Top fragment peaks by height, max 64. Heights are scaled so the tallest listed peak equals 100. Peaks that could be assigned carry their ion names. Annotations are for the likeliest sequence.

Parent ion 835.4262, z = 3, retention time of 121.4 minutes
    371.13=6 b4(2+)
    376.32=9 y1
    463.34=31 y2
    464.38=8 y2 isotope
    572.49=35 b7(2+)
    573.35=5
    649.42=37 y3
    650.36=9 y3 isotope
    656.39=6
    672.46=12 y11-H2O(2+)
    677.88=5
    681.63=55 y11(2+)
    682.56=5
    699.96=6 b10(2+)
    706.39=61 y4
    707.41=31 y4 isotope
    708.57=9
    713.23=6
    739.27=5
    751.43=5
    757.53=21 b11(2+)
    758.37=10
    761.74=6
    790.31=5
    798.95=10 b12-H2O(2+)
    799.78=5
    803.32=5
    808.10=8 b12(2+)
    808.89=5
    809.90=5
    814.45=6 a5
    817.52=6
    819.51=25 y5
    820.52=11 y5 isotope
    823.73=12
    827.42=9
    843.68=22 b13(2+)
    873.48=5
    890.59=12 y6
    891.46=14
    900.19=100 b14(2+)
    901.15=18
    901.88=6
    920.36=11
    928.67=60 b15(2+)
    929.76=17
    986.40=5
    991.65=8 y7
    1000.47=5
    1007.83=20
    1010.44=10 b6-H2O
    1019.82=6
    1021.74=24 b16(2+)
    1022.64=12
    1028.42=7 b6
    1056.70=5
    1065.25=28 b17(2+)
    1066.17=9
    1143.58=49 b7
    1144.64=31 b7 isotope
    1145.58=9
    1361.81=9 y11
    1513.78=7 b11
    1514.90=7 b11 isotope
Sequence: [TMT6plex]-TLHC[Carbamidomethyl]TWDPGTDTALGWSK[TMT6plex]
Probability: 99%
Alternatives: none found
Modifications: a TMT 6/10/11-plex tag on the N-terminus, carbamidomethylation on C4 and a TMT 6/10/11-plex tag on K18; Formula: C106[13C]8H172N26[15N]2O33S; Precursor error: -0.1 ppm; Intensity explained: 75%; Backbone bonds with an ion: 11 of 17; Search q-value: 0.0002; Taxon: Homo sapiens; Precursor neutral mass: 2503.257 Da; Stretches of unproven order: T1-C4, T5-W6, P8-T10

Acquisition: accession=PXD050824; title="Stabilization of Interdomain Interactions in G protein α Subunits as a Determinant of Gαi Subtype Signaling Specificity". Taxon: Homo sapiens. Digestion of the proteins employed trypsin. Tandem mass spectra were obtained on Orbitrap Fusion by means of CID fragmentation. Low-resolution MS/MS; allow 0.5 m/z on fragment masses.